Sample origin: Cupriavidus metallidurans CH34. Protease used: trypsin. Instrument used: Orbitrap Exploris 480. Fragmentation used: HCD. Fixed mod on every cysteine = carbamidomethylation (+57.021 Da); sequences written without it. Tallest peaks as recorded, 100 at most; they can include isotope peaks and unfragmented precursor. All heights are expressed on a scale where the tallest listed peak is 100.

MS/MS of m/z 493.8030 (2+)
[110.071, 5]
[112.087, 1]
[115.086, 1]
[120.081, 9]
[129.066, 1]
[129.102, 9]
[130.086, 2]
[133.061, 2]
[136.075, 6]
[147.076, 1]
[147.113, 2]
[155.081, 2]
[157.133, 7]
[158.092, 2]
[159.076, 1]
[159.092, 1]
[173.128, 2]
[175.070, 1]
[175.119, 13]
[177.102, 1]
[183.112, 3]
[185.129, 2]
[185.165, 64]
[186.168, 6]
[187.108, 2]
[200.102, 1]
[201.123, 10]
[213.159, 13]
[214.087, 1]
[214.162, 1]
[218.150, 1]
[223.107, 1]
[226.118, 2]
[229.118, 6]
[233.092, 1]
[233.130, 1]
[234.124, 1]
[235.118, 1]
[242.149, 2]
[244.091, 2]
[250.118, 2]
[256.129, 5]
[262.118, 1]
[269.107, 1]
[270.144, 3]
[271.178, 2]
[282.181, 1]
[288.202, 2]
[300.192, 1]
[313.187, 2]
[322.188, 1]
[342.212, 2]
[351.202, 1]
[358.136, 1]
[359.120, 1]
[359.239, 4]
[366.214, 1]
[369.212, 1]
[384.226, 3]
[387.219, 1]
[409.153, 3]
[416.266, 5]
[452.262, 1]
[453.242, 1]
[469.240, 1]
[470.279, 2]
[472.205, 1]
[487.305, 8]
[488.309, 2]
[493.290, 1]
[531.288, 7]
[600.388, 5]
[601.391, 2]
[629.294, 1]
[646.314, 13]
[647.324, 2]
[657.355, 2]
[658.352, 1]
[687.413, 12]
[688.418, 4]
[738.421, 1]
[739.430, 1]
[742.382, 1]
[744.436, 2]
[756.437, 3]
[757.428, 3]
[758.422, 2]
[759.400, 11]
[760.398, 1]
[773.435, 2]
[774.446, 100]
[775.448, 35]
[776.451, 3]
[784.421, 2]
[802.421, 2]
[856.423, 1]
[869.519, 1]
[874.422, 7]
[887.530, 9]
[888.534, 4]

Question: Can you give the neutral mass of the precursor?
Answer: It is 985.591 Da, since (m/z − 1.00728) × 2 gives that value.

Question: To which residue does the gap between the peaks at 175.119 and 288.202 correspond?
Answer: Here the gap is 113.083, a match for leucine or isoleucine (L/I) with its residue mass of 113.084.

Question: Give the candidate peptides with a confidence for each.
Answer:
1. VISSIQALR - confident

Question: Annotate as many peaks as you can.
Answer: 112.087 -> imm. R-NH3, 147.076 -> SS-CO internal, 157.133 -> AL-CO internal, 158.092 -> y1-NH3, 173.128 -> IS-CO internal, 175.070 -> SS internal, 175.119 -> y1, 183.112 -> IS-H2O internal, 185.129 -> AL internal, 185.165 -> a2, 186.168 -> a2+i, 200.102 -> QA internal, 201.123 -> IS internal, 213.159 -> b2, 214.162 -> b2+i, 242.149 -> IQ internal, 271.178 -> y2-NH3, 282.181 -> b3-H2O, 288.202 -> y2, 300.192 -> b3, 313.187 -> IQA internal, 342.212 -> y3-NH3, 359.239 -> y3, 369.212 -> b4-H2O, 387.219 -> b4, 600.388 -> y5, 601.391 -> y5+i, 687.413 -> y6, 688.418 -> y6+i, 756.437 -> y7-H2O, 774.446 -> y7, 775.448 -> y7+i, 776.451 -> y7+2i, 869.519 -> y8-H2O, 887.530 -> y8, 888.534 -> y8+i

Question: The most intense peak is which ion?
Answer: m/z 774.446: y7, the last 7 residues (SSIQALR), charge 1+.

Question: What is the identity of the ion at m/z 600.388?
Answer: m/z 600.388: y5, the last 5 residues (IQALR), charge 1+.

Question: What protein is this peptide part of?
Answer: Pantothenate synthetase (panC, Q1LJM9), residues 3 to 11.

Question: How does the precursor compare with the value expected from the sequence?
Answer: m/z (calc) = 493.8033; error = -0.6 ppm.